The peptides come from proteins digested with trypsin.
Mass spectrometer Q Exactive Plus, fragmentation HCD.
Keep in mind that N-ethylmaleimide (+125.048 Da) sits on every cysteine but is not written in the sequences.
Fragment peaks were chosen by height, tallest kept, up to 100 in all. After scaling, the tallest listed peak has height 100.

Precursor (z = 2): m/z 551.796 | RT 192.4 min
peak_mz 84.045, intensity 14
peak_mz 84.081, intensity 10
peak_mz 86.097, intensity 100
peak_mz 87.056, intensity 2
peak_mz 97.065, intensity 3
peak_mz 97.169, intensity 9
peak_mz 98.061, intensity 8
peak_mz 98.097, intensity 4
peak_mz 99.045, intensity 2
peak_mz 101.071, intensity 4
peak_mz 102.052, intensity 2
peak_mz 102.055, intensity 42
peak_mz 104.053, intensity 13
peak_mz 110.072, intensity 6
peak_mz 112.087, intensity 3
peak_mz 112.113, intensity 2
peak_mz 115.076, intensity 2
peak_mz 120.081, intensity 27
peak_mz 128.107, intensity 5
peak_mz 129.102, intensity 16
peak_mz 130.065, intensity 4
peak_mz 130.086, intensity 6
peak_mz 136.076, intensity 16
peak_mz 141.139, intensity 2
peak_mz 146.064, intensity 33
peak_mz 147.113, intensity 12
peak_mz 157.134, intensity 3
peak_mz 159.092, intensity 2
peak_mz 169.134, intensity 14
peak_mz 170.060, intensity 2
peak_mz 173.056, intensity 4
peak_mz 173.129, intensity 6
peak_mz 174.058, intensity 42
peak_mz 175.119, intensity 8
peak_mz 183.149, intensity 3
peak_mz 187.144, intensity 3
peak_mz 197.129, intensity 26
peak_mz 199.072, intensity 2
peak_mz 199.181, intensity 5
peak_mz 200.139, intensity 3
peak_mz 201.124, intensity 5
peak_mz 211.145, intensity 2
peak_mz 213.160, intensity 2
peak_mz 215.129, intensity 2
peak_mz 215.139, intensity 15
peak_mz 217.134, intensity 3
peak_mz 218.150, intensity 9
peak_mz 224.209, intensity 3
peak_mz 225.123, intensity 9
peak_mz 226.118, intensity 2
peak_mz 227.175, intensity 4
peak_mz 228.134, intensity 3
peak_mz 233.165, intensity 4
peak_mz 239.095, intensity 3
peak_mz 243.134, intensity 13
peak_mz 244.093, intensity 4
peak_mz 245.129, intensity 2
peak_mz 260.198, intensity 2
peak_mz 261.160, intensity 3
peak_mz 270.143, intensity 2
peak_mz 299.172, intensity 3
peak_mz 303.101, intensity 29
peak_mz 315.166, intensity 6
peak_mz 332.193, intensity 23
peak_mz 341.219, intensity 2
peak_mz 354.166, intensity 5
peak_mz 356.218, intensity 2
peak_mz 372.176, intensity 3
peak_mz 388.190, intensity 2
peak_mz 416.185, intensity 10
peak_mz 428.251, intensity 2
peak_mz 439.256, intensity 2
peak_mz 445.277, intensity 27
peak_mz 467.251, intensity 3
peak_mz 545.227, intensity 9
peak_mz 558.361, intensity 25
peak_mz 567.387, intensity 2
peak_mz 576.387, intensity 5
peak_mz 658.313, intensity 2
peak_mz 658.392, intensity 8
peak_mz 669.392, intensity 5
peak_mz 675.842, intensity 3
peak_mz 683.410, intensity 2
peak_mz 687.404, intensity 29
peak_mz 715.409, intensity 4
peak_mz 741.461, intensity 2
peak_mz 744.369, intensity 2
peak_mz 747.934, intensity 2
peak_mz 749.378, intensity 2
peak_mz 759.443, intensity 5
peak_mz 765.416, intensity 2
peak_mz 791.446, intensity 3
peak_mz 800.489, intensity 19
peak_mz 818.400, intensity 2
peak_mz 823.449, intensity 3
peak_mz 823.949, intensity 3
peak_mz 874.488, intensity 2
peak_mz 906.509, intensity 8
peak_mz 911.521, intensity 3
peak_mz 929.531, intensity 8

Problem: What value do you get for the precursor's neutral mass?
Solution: Result 1101.577 Da; calc: (m/z − 1.00728) × 2.

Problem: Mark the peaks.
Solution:
* 147.113 = y1 +K
* 218.150 = y2 +A
* 332.193 = y3 +N
* 445.277 = y4 +L
* 558.361 = y5 +I
* 687.404 = y6 +E
* 800.489 = y7 +L
* 929.531 = y8 +E
* 174.058 = b1 +[+26.0157]-M[+15.9949]
* 303.101 = b2 +E
* 416.185 = b3 +L
* 545.227 = b4 +E
* 658.313 = b5 +I
* 129.102 = y1-H2O
* 130.086 = y1-NH3
* 200.139 = y2-H2O
* 201.124 = y2-NH3
* 315.166 = y3-NH3
* 428.251 = y4-NH3
* 669.392 = y6-H2O
* 911.521 = y8-H2O
* 146.064 = a1
* 388.190 = a3
* 199.181 = internal-IL-CO
* 215.139 = internal-EL-CO
* 225.123 = internal-EL-H2O
* 227.175 = internal-IL
* 228.134 = internal-LN
* 243.134 = internal-EL
* 299.172 = internal-LNA
* 341.219 = internal-ILN
* 354.166 = internal-ELE-H2O
* 356.218 = internal-LEI
* 372.176 = internal-ELE
* 84.045 = imm(E-H2O)
* 84.081 = imm(K-NH3)
* 86.097 = imm(L/I)
* 87.056 = imm(N)
* 102.055 = imm(E)
* 104.053 = imm(M)

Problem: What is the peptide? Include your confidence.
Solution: [+26.0157]-M[+15.9949]ELEILNAK [0.90]

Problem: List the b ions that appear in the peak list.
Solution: b1, b2, b3, b4 and b5.

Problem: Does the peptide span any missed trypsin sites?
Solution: Missed cleavages: none.